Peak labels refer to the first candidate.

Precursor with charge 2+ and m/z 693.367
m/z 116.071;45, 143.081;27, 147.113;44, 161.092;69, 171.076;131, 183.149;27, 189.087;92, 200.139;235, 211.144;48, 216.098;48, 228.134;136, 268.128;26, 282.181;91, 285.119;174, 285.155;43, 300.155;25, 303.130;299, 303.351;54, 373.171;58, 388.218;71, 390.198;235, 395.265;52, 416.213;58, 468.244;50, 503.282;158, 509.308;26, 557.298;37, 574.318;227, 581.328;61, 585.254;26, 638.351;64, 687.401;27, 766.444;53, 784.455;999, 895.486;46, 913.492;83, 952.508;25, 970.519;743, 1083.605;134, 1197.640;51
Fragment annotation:
- y1 +K, 147.113
- y3 +NE, 390.198
- y4 +L, 503.282
- y5 +A, 574.318
- y6 +I, 687.401
- y7 +P, 784.455
- y8 +E, 913.492
- y9 +G, 970.519
- y10 +L, 1083.605
- y11 +N, 1197.640
- b2 +ST, 189.087
- b3 +N, 303.130
- b4 +L, 416.213
- y3-NH3, 373.171
- y5-NH3, 557.298
- y7-H2O, 766.444
- y8-H2O, 895.486
- y9-H2O, 952.508
- b2-H2O, 171.076
- b3-H2O, 285.119
- b6-NH3, 585.254
- a2, 161.092
- a4, 388.218
- int(PI-CO), 183.149
- int(NL-CO), 200.139
- int(PI), 211.144
- int(TN), 216.098
- int(NL), 228.134
- int(PIA), 282.181
- int(NLG), 285.155
- int(LGE), 300.155
- int(PIAL), 395.265
- int(PIALN), 509.308
- int(PIALNE), 638.351
Peptide: STNLGEPIALNEK
Estimated confidence: near certain
Runners-up: n/a
PTMs: none; Calculated monoisotopic mass: 1384.7198 Da; Explained intensity: 95%; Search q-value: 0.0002; Protein match: Septum site-determining protein MinD (minD, B9LA89); Position in protein: 218-230; Observed mass: 1384.719 Da; Order not fixed by the main ion series: S1-T2, N11-E12

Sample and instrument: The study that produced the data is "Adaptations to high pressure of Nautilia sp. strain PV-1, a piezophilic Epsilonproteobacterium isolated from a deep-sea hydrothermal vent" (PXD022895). Sample organism: Nautilia sp. PV-1. Experimental condition: strain: PV-1; material: cells; genome: NZ_CP026530. Proteolytic enzyme: trypsin. Instrument of acquisition: Q Exactive HF.